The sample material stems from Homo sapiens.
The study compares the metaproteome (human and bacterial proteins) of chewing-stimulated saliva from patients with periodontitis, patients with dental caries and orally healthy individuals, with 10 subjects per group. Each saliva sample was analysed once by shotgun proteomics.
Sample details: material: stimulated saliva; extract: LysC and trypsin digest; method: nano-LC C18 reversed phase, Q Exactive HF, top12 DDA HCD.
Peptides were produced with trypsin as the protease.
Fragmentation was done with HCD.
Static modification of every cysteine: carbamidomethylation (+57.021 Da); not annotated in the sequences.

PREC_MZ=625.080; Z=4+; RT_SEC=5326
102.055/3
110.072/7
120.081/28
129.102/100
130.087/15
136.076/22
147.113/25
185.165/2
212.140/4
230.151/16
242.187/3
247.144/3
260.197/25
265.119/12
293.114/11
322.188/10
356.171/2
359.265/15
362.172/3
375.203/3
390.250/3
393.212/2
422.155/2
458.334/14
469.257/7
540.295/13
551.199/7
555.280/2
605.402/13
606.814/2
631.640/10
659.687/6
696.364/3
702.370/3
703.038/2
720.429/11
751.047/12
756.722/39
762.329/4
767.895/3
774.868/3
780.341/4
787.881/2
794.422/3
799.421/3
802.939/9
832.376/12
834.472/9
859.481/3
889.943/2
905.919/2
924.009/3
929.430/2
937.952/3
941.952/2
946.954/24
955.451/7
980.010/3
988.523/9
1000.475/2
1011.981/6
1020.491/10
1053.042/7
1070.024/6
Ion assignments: 102.055 = immonium E, 120.081 = immonium F, 129.102 = y1-H2O, 130.087 = y1-NH3, 136.076 = immonium Y, 147.113 = y1, 212.140 = b2-H2O, 230.151 = b2, 242.187 = y2-H2O, 247.144 = internal FV, 260.197 = y2, 265.119 = internal YE-CO, 293.114 = internal YE, 359.265 = y3, 362.172 = internal DFV, 375.203 = b3-H2O, 393.212 = b3, 422.155 = internal YEE, 458.334 = y4, 551.199 = internal YEEE, 555.280 = b14^3, 605.402 = y5, 631.640 = b16^3, 702.370 = y18^3, 720.429 = y6, 756.722 = y19^3, 762.329 = b6-H2O, 767.895 = b13^2, 780.341 = b6, 794.422 = y14-NH3^2, 799.421 = y20^3, 802.939 = y14^2, 834.472 = y7, 859.481 = y15^2, 924.009 = y16^2, 937.952 = b16-H2O^2, 946.954 = b16^2, 980.010 = y17-NH3^2, 988.523 = y17^2, 1011.981 = b17-NH3^2, 1020.491 = b17^2, 1053.042 = y18^2, 1070.024 = b18^2
First choice: TKYEEEINKRTAAENDFVVLK
Confidence: 99%
Competing matches: n/a
PTMs: none; Molecular formula: C110H177N29O37; Order not fixed by the main ion series: N8-A13